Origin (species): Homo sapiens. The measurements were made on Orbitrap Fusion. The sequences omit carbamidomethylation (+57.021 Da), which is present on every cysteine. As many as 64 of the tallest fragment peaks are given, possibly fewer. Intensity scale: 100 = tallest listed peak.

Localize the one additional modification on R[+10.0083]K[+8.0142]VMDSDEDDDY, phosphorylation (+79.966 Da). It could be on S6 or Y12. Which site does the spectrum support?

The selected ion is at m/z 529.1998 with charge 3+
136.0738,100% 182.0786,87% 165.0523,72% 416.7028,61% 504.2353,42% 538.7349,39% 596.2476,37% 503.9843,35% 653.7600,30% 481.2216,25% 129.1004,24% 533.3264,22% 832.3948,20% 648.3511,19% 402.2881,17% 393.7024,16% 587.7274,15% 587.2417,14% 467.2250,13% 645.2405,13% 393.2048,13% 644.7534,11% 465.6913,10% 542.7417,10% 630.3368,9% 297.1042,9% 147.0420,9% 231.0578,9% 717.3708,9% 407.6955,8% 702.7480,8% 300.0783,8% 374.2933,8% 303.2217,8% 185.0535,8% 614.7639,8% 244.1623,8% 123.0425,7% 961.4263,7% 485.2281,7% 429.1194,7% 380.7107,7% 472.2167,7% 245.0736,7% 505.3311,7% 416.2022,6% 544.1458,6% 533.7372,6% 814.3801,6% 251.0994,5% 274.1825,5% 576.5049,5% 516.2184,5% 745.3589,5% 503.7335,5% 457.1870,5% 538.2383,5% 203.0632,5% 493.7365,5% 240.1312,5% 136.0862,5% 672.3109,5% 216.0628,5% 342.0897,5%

S6 carries the modification: R[+10.0083]K[+8.0142]VMDS[+79.9663]DEDDDY. y1 at 182.0786, b9^2+ at 587.7274 and b10^2+ at 645.2405: consistent with S6, not with Y12.

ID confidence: 99%
Peak annotations:
* 182.0786 = y1
* 297.1042 = y2
* 303.2217 = b2
* 402.2881 = b3
* 533.3264 = b4
* 648.3511 = b5
* 465.6913 = b7^2+
* 587.7274 = b9^2+
* 645.2405 = b10^2+
* 702.7480 = b11^2+
* 630.3368 = b5-H2O
* 717.3708 = b6-H3PO4
* 832.3948 = b7-H3PO4
* 416.7028 = b7-H3PO4^2+
* 481.2216 = b8-H3PO4^2+
* 538.7349 = b9-H3PO4^2+
* 596.2476 = b10-H3PO4^2+
* 653.7600 = b11-H3PO4^2+
* 374.2933 = a3
* 505.3311 = a4
* 203.0632 = internal-DD-CO
* 231.0578 = internal-DD
* 245.0736 = internal-DE
* 136.0738 = imm Y